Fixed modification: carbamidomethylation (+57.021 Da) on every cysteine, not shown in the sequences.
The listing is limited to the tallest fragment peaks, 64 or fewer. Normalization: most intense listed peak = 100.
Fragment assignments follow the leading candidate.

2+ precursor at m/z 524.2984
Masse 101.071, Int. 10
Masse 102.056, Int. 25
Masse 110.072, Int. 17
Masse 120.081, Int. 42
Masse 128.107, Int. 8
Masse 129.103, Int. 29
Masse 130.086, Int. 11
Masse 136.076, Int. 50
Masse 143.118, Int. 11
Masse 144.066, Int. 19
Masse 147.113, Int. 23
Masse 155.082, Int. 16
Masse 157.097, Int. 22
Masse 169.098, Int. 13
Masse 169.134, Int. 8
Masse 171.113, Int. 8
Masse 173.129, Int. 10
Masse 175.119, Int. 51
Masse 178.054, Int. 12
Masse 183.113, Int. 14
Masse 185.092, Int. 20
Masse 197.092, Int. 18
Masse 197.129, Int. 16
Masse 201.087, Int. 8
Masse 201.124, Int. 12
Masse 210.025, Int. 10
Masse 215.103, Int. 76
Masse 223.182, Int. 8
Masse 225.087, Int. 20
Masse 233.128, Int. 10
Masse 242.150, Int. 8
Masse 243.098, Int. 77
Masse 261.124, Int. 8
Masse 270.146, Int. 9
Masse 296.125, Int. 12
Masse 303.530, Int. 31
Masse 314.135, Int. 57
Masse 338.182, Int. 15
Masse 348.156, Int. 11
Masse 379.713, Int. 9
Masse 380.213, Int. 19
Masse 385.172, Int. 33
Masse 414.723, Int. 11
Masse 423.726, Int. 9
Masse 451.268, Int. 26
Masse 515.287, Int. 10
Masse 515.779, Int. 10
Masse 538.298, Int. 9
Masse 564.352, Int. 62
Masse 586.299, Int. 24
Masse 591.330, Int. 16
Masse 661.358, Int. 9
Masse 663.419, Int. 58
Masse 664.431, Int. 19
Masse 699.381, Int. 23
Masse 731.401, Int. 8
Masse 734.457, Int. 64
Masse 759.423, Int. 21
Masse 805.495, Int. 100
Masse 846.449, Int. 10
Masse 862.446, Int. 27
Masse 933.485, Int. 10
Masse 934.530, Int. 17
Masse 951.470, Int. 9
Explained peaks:
| m/z | ion |
|---|---|
| 175.12 | y1 +R |
| 338.18 | y2 +Y |
| 451.27 | y3 +I |
| 564.35 | y4 +I |
| 663.42 | y5 +V |
| 734.46 | y6 +A |
| 805.50 | y7 +A |
| 934.53 | y8 +E |
| 243.10 | b2 +[Acetyl]-AE |
| 314.14 | b3 +A |
| 385.17 | b4 +A |
| 225.09 | b2-H2O |
| 296.13 | b3-H2O |
| 215.10 | a2 |
| 515.29 | precursor-H2O²⁺ |
| 515.78 | precursor-NH3²⁺ |
| 143.12 | internal AV-CO |
| 171.11 | internal AV |
| 201.09 | internal EA |
| 242.15 | internal AAV |
| 102.06 | E immonium |
| 136.08 | Y immonium |
Best candidate: [Acetyl]-AEAAVIIYR
Confidence in the match: 70%
Could also be: [Acetyl]-AEAAVLLYR (confidence 15%)
Precursor neutral mass: 1046.582 Da

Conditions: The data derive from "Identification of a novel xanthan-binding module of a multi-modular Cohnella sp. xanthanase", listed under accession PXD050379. The sample was prepared from Cohnella sp. Sample conditions: strain: 56 VKM B-36720; genome: JAZDQE000000000; material: culture supernatant (secretome); extract: in-gel tryptic digest. The protein sample was treated with trypsin for digestion. MS/MS on Q Exactive HF, fragmentation by HCD.